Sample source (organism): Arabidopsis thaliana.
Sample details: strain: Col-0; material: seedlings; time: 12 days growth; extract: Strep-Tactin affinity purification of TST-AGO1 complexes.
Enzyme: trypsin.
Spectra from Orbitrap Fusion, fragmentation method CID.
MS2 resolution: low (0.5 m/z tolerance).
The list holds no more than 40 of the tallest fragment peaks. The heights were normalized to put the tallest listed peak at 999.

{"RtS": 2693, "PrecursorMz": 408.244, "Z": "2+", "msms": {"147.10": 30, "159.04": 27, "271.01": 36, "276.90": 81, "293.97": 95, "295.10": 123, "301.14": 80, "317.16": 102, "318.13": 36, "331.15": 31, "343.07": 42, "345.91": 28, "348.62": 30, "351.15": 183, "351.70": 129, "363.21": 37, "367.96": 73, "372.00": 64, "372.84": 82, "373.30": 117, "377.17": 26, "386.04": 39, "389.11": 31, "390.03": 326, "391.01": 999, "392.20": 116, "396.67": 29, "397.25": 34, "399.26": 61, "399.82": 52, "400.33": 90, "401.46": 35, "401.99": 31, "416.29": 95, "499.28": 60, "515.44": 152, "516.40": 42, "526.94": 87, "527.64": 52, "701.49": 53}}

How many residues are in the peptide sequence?
8 residues.

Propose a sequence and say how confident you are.
GGWVVGLK
Conf.: 0.99

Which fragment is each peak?
y6(2+) (351.15) | y5 (515.44) | y3 (317.16) | y4 (416.29) | b4 (400.33) | b3 (301.14) | b5 (499.28) | y6 (701.49) | y5 isotope (516.40) | y1 (147.10) | W immonium (159.04)

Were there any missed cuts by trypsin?
Zero missed sites.

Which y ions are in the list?
y1, y3, y4, y5 and y6.